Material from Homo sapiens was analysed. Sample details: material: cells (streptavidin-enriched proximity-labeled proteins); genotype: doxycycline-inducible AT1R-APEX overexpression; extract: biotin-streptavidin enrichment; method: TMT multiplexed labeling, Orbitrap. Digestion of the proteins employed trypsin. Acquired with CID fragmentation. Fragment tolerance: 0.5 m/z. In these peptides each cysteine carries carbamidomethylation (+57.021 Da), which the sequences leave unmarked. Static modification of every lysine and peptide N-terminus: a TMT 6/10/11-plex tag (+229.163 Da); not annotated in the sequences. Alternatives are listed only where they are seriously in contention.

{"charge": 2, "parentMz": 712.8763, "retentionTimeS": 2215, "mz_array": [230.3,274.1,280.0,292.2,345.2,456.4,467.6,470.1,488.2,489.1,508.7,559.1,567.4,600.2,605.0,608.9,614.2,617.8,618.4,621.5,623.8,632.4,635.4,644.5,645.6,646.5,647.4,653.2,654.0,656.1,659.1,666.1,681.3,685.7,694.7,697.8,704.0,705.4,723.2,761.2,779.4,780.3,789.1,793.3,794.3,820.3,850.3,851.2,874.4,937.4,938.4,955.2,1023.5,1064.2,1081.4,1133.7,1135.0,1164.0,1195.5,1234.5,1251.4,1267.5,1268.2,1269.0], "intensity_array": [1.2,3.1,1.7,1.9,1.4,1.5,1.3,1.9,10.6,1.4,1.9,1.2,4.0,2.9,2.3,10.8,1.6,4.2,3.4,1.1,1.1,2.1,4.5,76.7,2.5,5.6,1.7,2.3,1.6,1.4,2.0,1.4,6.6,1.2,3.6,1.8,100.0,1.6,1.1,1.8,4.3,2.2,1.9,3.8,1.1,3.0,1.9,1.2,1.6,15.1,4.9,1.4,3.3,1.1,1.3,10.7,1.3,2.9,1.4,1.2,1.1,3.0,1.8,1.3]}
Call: TSDIFGSPVTAT
Confidence: 99%
Modified residues: only the fixed ones
Formula: C60[13C]4H102N13[15N]O22
Precursor error: -1.2 ppm
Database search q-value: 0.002
Organism: Homo sapiens
Precursor neutral mass: 1423.738 Da
Peak assignments: y5 (488.2); y7 (632.4); y8 (779.4); b4 (646.5); b5 (793.3); b7 (937.4); b9 (1133.7); y3-H2O (274.1); a4 (618.4); prec-H2O^2 (704.0); y5 isotope (489.1); b4 isotope (647.4); y8 isotope (780.3); b5 isotope (794.3); b7 isotope (938.4)